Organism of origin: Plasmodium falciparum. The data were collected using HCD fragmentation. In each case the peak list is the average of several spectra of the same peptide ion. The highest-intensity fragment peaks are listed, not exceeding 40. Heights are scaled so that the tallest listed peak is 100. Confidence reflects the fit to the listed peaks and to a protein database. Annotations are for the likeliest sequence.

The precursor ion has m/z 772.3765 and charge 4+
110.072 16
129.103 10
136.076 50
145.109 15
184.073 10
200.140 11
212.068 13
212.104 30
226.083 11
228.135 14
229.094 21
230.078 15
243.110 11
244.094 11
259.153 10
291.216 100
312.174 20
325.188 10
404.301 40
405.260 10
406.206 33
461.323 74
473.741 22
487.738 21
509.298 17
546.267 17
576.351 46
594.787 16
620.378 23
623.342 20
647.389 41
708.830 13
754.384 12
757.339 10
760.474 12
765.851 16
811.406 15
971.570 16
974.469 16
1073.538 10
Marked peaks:
ion	m/z
y1 +K[iTRAQ4plex]	291.22
y2 +L	404.30
y3 +G	461.32
y4 +D	576.35
y5 +A	647.39
y6 +L	760.47
y8 +PN	971.57
b1 +[iTRAQ4plex]-N	259.15
b3 +IH	509.30
b4 +N	623.34
b4++	312.17
b5 +M	754.38
b6 +G	811.41
b6++	406.21
b7 +Y	974.47
b7++	487.74
b8 +V	1073.54
b9++ +D	594.79
b11++ +NN	708.83
b12++ +N	765.85
b12-NH3++	757.34
internal NI-CO	200.14
internal PN	212.10
internal NI	228.14
internal NN	229.09
internal DN	230.08
internal NQ	243.11
internal QD	244.09
internal PNL	325.19
immonium H	110.07
immonium Y	136.08
whole tag	145.11
Possible identities:
* [iTRAQ4plex]-NIHNMGYVDNNNINQDDPNLADGLK[iTRAQ4plex], high, 99%
Monoisotopic mass: 3085.4767 Da
Share of listed intensity explained: 87%
Cleavages seen: 17 of 24
Order taken from the database: I2-H3, I13-D17, P18-N19